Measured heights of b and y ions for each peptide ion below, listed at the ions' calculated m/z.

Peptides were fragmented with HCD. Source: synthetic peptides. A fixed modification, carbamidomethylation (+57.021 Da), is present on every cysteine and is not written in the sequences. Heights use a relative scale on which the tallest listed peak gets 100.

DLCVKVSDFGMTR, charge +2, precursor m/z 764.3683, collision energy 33
1353.618 [2%] b12
1299.618 [11%] y11
1139.588 [36%] y10
1040.519 [96%] y9
917.440 [5%] b8
912.424 [100%] y8
813.356 [86%] y7
802.413 [3%] b7
726.324 [14%] y6
715.381 [15%] b6
706.855 [13%] y12++
650.313 [33%] y11++
616.312 [3%] b5
611.297 [78%] y5
570.298 [7%] y10++
520.763 [19%] y9++
488.217 [10%] b4
464.229 [7%] y4
407.207 [2%] y3
389.149 [81%] b3
276.167 [4%] y2
229.118 [21%] b2
175.119 [12%] y1

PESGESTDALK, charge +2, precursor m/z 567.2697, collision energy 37
1036.479 [63%] y10
907.437 [100%] y9
820.405 [30%] y8
803.305 [16%] b8
763.383 [5%] y7
634.341 [27%] y6
587.231 [4%] b6
547.309 [15%] y5
500.199 [9%] b5
446.261 [18%] y4
331.234 [36%] y3
314.135 [13%] b3
260.197 [14%] y2
227.103 [94%] b2
147.113 [49%] y1

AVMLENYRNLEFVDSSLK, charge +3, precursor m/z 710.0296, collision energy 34
1151.594 [14%] y10
1091.530 [12%] b9
991.488 [5%] b17++
979.488 [100%] y16++
924.467 [21%] y8
913.968 [80%] y15++
857.426 [72%] y14++
795.425 [46%] y7
792.904 [51%] y13++
790.401 [22%] b13++
735.883 [15%] y12++
654.351 [5%] y11++
648.356 [22%] y6
549.288 [48%] y5
434.261 [64%] y4
347.229 [28%] y3
302.153 [34%] b3
260.197 [32%] y2
171.113 [96%] b2
147.113 [66%] y1

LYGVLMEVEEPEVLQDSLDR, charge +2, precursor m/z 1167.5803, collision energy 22
1901.916 [7%] y16
1844.899 [1%] b16
1788.832 [15%] y15
1729.872 [1%] b15
1657.792 [17%] y14
1601.813 [2%] b14
1528.749 [24%] y13
1488.729 [4%] b13
1429.681 [45%] y12
1389.661 [2%] b12
1300.638 [32%] y11
1260.618 [1%] b11
1171.595 [100%] y10
1163.565 [41%] b10
1111.038 [1%] y19++
1074.543 [2%] y9
1034.523 [17%] b9
1029.507 [5%] y18++
1000.996 [1%] y17++
951.462 [5%] y16++
945.500 [5%] y8
905.480 [25%] b8
894.920 [1%] y15++
846.432 [17%] y7
829.399 [1%] y14++
806.412 [20%] b7
733.348 [10%] y6
715.344 [1%] y12++
677.369 [13%] b6
605.289 [7%] y5
546.329 [12%] b5
490.262 [6%] y4
433.245 [13%] b4
403.230 [2%] y3
334.176 [6%] b3
290.146 [3%] y2
277.155 [2%] b2
175.119 [3%] y1

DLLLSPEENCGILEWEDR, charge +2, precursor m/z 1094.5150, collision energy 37
1846.828 [3%] y15
1733.744 [16%] y14
1646.712 [37%] y13
1549.659 [6%] y12
1420.616 [14%] y11
1291.574 [17%] y10
1177.531 [12%] y9
1017.500 [19%] y8
960.479 [5%] y7
847.394 [27%] y6
823.859 [2%] y13++
734.310 [17%] y5
605.268 [34%] y4
542.318 [2%] b5
455.286 [5%] b4
419.188 [9%] y3
342.202 [53%] b3
290.146 [15%] y2
229.118 [100%] b2
175.119 [26%] y1

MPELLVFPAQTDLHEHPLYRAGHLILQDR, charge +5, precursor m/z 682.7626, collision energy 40
1242.149 [3%] y21++
1206.630 [3%] y20++
1142.601 [9%] y19++
1092.077 [6%] y18++
1034.564 [14%] y17++
1022.574 [12%] y9
978.022 [22%] y16++
951.537 [7%] y8
909.492 [34%] y15++
894.516 [3%] y7
860.786 [5%] y22+++
844.971 [51%] y14++
830.448 [6%] b7
828.435 [9%] y21+++
804.756 [2%] y20+++
776.441 [83%] y13++
762.070 [6%] y19+++
757.457 [11%] y6
727.915 [6%] y12++
690.045 [6%] y17+++
683.380 [32%] b6
671.373 [7%] y11++
652.350 [8%] y16+++
644.373 [18%] y5
589.841 [3%] y10++
584.311 [34%] b5
563.650 [2%] y14+++
531.289 [25%] y4
517.963 [2%] y13+++
471.227 [38%] b4
447.761 [3%] y7++
418.204 [8%] y3
358.143 [51%] b3
290.146 [5%] y2
229.101 [14%] b2
175.119 [100%] y1

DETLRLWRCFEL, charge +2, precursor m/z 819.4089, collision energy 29
1023.508 [9%] y7
910.424 [6%] y6
761.895 [100%] y11++
753.862 [27%] b11++
728.394 [3%] b6
724.345 [5%] y5
697.374 [33%] y10++
689.340 [5%] b10++
646.850 [4%] y9++
615.806 [5%] b9++
615.310 [5%] b5
590.308 [2%] y8++
568.244 [2%] y4
535.791 [11%] b8++
459.209 [1%] b4
408.213 [1%] y3
346.124 [7%] b3
261.145 [1%] y2
245.077 [7%] b2
132.102 [2%] y1

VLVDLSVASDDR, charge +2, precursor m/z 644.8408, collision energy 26
1189.606 [5%] y11
1076.522 [76%] y10
977.453 [71%] y9
862.427 [28%] y8
797.477 [2%] b8
749.342 [84%] y7
726.440 [2%] b7
662.310 [35%] y6
627.371 [7%] b6
563.242 [57%] y5
540.339 [11%] b5
538.765 [7%] y10++
492.205 [25%] y4
431.717 [3%] y8++
427.255 [26%] b4
405.173 [5%] y3
331.659 [1%] y6++
312.228 [14%] b3
290.146 [14%] y2
213.160 [100%] b2
175.119 [5%] y1

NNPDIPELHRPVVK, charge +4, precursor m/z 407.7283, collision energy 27
848.547 [4%] y7
735.462 [7%] y6
651.880 [25%] y11++
642.328 [3%] b11++
598.404 [5%] y5
594.367 [17%] y10++
537.825 [100%] y9++
489.298 [12%] y8++
467.273 [66%] y12+++
442.302 [4%] y4
441.173 [4%] b4
424.777 [22%] y7++
368.235 [22%] y6++
358.885 [26%] y9+++
283.520 [11%] y7+++
246.181 [5%] y2
229.093 [23%] b2
173.128 [6%] y3++
147.113 [26%] y1